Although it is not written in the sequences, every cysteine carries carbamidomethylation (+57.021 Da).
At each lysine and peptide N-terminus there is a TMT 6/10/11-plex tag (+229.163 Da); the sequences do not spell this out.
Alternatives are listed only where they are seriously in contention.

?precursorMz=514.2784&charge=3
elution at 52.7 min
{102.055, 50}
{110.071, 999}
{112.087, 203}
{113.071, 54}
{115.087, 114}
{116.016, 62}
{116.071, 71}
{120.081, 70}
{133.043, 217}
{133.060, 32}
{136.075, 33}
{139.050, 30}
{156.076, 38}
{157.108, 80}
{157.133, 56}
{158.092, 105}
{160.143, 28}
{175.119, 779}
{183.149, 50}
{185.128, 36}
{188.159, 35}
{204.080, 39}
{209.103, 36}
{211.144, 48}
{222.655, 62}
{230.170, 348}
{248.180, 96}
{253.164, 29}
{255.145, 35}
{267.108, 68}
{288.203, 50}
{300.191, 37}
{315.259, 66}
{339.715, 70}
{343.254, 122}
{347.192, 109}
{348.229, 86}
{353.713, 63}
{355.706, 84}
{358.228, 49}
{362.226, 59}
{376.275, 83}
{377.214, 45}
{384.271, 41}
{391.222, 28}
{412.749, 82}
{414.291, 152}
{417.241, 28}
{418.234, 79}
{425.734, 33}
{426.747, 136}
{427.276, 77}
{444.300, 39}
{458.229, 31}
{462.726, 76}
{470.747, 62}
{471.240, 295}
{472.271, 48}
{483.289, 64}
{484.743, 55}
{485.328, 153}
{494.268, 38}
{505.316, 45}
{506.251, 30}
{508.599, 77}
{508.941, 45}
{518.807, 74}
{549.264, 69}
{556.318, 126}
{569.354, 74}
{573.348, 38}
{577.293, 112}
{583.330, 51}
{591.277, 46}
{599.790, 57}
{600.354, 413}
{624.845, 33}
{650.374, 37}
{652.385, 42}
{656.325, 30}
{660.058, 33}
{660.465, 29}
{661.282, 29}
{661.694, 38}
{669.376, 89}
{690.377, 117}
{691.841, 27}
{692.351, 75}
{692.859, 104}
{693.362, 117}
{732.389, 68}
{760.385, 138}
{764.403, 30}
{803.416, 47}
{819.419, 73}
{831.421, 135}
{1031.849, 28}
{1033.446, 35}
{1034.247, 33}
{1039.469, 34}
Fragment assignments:
immonium H 110.071
y1 175.119
b4 600.354
intact tag 230.170
y7^2+ 471.240
immonium C(cam) 133.043
immonium R-NH3 112.087
b3 485.328
b2 414.291
b5 760.385
b6 831.421
y4-NH3 556.318
b1 343.254
y5-NH3^2+ 347.192
y1-NH3 158.092
y5^2+ 355.706
y1-H2O 157.108
y3-NH3 427.276
p-NH3^3+ 508.599
y7-NH3^2+ 462.726
b8^2+ 549.264
a5 732.389
internal HE 267.108
a1 315.259
y3^2+ 222.655
y10^2+ 599.790
b7^2+ 484.743
immonium E 102.055
y10-NH3^2+ 591.277
y3 444.300
y4 573.348
internal AH 209.103
y8-NH3 1039.469
y6^2+ 391.222
Likeliest peptide: LAADCAHELRR - 99%
PTMs: only the fixed ones; Formula: C61[13C]4H110N21[15N]O19S; Error: -0.6 ppm; Cleavages seen: 9 of 10; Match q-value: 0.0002; From protein: Dehydrogenase/reductase SDR family member 1 (Dhrs1, Q99L04); Organism: Mus musculus; Order not shown by the fragments: L9-R10
Another precursor seems to contribute: RLSHELAETTR/3 at m/z 514.63, with y3 377.214, y5 577.293, y6 690.377, y7 819.419

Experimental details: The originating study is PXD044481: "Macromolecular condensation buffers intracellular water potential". Species of origin: Mus musculus. Sample details: material: primary lung fibroblasts; tmt channels: control, hypoosmotic, hyperosmotic, low temperature, high temperature (duplicates) mixed in one run. Peptides were produced with trypsin as the protease. Fragmentation: HCD; instrument: Q Exactive.